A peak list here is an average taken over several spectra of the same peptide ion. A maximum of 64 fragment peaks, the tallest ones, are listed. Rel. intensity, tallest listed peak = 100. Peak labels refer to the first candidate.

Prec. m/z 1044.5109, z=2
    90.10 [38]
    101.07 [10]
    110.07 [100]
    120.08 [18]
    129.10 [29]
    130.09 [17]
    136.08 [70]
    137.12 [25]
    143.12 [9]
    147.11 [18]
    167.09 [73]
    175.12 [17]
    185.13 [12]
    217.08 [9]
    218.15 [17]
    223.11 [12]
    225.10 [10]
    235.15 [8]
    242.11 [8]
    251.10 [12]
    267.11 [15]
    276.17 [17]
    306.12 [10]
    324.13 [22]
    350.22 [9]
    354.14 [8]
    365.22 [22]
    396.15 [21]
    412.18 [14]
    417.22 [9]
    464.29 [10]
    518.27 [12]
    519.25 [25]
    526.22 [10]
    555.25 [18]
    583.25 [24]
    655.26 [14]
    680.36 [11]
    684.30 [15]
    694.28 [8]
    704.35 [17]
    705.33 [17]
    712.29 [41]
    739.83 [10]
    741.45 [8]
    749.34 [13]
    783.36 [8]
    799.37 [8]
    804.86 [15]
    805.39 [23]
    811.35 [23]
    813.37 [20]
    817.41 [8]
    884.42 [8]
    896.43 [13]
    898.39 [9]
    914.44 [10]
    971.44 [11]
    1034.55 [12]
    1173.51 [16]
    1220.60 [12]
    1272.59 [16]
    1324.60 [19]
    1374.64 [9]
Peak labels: Y immonium at 136.08, y7 at 805.39, F immonium at 120.08, y6 at 704.35, y1 at 175.12, y9 at 1034.55, y5 at 518.27, y11 at 1220.60, Q immonium at 101.07, y4 at 417.22
Assignment: YKFTDVNGETKTWTGQGR
Confidence in the match: 0.90
Not ruled out: none
Calculated monoisotopic mass: 2087.0072 Da | Intensity explained: 17% | Protein match: DNA-binding protein StpA (stpA, P0ACG1) | Residues: 97-114 | Organism: Escherichia coli | Stretches of unproven order: Y1-N7, G8-E9, T10-K11, G15-G17

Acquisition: The biological source of the sample is Escherichia coli. Fragmentation type: HCD.